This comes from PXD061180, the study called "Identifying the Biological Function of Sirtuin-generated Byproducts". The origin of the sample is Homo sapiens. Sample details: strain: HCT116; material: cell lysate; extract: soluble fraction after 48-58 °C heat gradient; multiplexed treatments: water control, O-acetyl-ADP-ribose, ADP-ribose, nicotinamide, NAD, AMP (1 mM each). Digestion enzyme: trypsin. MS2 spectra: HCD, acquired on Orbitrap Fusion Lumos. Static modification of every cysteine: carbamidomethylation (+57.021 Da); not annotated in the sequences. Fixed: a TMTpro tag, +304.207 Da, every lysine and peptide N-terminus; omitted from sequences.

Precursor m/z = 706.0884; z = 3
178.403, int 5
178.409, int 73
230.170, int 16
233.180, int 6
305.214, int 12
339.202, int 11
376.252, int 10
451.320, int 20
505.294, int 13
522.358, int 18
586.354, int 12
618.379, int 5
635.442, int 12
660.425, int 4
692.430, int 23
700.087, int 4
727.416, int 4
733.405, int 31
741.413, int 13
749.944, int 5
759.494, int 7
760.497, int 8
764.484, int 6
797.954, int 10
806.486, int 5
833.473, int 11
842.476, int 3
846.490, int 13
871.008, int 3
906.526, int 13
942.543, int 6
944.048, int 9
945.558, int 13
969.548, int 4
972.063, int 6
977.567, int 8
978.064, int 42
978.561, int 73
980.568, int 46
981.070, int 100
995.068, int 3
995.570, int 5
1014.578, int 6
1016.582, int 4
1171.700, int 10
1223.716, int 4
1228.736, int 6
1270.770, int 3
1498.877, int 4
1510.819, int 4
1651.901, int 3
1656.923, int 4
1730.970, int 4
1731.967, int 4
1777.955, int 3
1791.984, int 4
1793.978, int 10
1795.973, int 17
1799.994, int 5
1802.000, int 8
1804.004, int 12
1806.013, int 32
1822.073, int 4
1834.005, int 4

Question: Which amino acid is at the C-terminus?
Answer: That is lysine (K).

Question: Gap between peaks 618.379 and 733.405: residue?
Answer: It works out to 115.026, which fits aspartate (D) (residue mass 115.027).

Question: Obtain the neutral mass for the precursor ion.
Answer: Neutral mass = 3 × (m/z − 1.00728) = 2115.243 Da.

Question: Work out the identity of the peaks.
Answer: 451.320 -> y1 +K, 522.358 -> y2 +A, 692.430 -> y7++, 1498.877 -> y8 +D, 749.944 -> y8++, 806.486 -> y9++ +L, 871.008 -> y10++ +E, 376.252 -> b1 +A, 505.294 -> b2 +E, 618.379 -> b3 +L, 733.405 -> b4 +D, 797.954 -> b9++, 833.473 -> b10++ +A, 700.087 -> parent-H2O+++, 305.214 -> intact tag

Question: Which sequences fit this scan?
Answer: AELDEVNKSAK (confidence 95%)

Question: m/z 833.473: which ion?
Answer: m/z: 833.473 | Ion: b10++ | Description: the first 10 residues (AELDEVNKSA), charge 2+